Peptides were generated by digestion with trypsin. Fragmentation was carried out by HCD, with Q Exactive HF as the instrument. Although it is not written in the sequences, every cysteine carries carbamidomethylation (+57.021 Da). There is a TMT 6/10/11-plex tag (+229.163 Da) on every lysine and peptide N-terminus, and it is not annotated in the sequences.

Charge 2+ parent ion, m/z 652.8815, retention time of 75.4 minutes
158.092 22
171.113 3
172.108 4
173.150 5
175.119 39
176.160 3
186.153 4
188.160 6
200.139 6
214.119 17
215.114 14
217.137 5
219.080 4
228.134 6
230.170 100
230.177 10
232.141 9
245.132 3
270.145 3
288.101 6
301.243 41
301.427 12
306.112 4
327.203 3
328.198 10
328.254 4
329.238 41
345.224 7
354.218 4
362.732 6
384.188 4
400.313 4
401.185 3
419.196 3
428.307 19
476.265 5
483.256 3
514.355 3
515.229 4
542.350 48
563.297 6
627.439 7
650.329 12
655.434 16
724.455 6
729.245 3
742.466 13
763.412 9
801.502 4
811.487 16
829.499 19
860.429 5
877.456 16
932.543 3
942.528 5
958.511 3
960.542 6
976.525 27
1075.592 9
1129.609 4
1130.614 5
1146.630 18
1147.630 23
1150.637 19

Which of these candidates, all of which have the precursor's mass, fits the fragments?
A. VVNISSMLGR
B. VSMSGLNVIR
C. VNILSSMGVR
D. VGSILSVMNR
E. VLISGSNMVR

It is A, VVNISSMLGR. Matched b and y ion counts: 16 for A, 3 for B, 3 for C, 3 for D and 3 for E.

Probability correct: 99%
Annotated peaks:
mz,ion
230.170,tag ion
542.350,b3
329.238,b1
301.243,a1
175.119,y1
976.525,y9
158.092,y1-NH3
829.499,b6
428.307,b2
214.119,int(VN)
811.487,b6-H2O
655.434,b4
877.456,y8
215.114,y2-NH3
742.466,b5
650.329,y6
328.198,y3-NH3
232.141,y2
763.412,y7
345.224,y3
627.439,a4
563.297,y5
228.134,int(NI)
200.139,int(NI-CO)
960.542,b7
724.455,b5-H2O
288.101,int(SSM-H2O)
476.265,y4
942.528,b7-H2O
217.137,int(ML-CO)
860.429,y8-NH3
219.080,int(SM)
801.502,a6
306.112,int(SSM)
400.313,a2
419.196,int(ISSM)
514.355,a3
327.203,int(VNI)
245.132,int(ML)
958.511,y9-H2O
932.543,a7
171.113,int(LG)